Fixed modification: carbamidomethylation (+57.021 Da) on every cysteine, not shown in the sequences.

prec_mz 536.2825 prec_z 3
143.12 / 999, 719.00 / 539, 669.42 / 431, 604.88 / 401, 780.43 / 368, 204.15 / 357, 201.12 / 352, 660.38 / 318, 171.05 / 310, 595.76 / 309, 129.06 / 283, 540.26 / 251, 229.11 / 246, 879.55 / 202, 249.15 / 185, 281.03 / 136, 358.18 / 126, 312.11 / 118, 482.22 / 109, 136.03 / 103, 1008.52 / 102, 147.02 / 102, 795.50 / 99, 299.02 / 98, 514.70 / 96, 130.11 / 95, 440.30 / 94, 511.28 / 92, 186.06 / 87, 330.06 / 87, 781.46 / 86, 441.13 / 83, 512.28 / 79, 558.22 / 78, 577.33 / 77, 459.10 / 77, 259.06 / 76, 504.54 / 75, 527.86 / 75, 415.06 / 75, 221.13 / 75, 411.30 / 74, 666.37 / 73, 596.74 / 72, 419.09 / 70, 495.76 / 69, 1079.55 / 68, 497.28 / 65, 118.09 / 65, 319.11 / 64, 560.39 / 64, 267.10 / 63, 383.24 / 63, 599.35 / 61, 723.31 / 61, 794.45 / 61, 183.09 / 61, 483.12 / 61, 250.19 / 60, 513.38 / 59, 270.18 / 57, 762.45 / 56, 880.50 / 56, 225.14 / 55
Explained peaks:
147.02 → y1
204.15 → y2
319.11 → y3
482.22 → y4
723.31 → y6
780.43 → y7
879.55 → y8
440.30 → y8++
1008.52 → y9
1079.55 → y10
540.26 → y10++
604.88 → y11++
669.42 → y12++
719.00 → y13++
171.05 → b2
270.18 → b3
599.35 → b6
129.06 → y1-H2O
186.06 → y2-H2O
577.33 → y5-H2O
495.76 → y9-H2O++
595.76 → y11-H2O++
660.38 → y12-H2O++
143.12 → a2
511.28 → b5-NH3 or y14-H2O+++
136.03 → Y immonium
781.46 → y7 iso1
880.50 → y8 iso1
Ranked matches:
* GIVEEAEVGKIYN(deam)GK [firm, 99%]
Modifications: deamidation on N13
Molecular formula: C71H115N17O25
Calculated monoisotopic mass: 1605.8250 Da
Mass error: +0.4 ppm
Cleavages seen: 12 of 14

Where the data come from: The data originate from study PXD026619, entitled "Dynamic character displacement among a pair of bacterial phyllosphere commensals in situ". Species listed for the study: Rhizobium sp. Leaf68 and Sphingomonas sp. Leaf257. Two leaf commensal bacteria, Sphingomonas Leaf257 and Rhizobium Leaf68, were recovered from Arabidopsis phyllosphere after mono- or co-colonization and their proteomes compared. Growth on agar served as a reference to in planta conditions. The aim was to test whether co-occurrence shifts proteome allocation. Protease: trypsin. Fragment spectra were generated by HCD and measured on Orbitrap Fusion. Expect fragment mass errors of up to 0.5 m/z.